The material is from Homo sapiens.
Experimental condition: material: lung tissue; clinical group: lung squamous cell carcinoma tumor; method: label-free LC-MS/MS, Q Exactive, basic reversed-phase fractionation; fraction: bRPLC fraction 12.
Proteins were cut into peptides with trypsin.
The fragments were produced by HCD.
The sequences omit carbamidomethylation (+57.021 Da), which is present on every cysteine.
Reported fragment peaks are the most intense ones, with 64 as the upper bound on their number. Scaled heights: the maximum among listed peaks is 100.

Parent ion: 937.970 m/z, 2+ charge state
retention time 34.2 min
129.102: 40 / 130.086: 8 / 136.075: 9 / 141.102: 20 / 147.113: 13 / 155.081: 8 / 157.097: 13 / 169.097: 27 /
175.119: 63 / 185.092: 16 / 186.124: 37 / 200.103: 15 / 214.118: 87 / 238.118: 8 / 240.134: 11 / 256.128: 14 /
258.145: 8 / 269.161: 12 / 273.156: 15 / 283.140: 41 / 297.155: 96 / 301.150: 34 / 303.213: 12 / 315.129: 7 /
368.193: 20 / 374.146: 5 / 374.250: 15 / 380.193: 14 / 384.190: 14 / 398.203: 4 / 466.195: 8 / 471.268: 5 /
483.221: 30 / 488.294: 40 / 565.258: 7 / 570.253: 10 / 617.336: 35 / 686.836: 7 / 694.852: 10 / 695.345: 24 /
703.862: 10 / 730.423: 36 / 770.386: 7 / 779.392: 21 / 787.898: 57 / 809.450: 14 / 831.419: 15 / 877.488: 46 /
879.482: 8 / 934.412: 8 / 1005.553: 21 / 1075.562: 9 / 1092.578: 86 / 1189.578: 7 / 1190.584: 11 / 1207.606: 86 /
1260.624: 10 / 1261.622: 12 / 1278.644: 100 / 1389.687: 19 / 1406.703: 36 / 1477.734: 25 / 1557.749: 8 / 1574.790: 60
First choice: [+43.0058]-GLSPAQADSQFLENAKR
Posterior probability: 0.99
Modified residues: carbamylation on the N-terminus | Observed mass: 1873.925 Da | Residues whose order the peaks leave open: G1-L2
Fragment assignments: [(1278.64, "y11"), (297.16, "internal PAQ"), (214.12, "b2"), (1207.61, "y10"), (1092.58, "y9"), (175.12, "y1"), (1574.79, "y14"), (787.90, "y14^2+"), (877.49, "y7"), (283.14, "b3-H2O"), (488.29, "y4"), (186.12, "a2"), (1406.70, "y12"), (730.42, "y6"), (617.34, "y5"), (301.15, "b3"), (483.22, "internal PAQAD"), (169.10, "internal PA"), (1477.73, "y13"), (695.35, "y12-NH3^2+"), (1005.55, "y8"), (779.39, "y14-NH3^2+"), (141.10, "internal PA-CO"), (368.19, "internal PAQA"), (1389.69, "y12-NH3"), (185.09, "internal SP"), (200.10, "internal AQ"), (831.42, "y15^2+"), (374.25, "y3"), (273.16, "a3"), (256.13, "internal SPA"), (380.19, "b4-H2O"), (384.19, "internal SPAQ"), (157.10, "internal SP-CO"), (303.21, "y2"), (1261.62, "y11-NH3"), (1190.58, "y10-NH3"), (1260.62, "y11-H2O"), (694.85, "y12-H2O^2+"), (570.25, "internal PAQADS"), (1075.56, "y9-NH3"), (238.12, "internal SPA-H2O"), (315.13, "internal QAD"), (471.27, "y4-NH3"), (398.20, "b4")]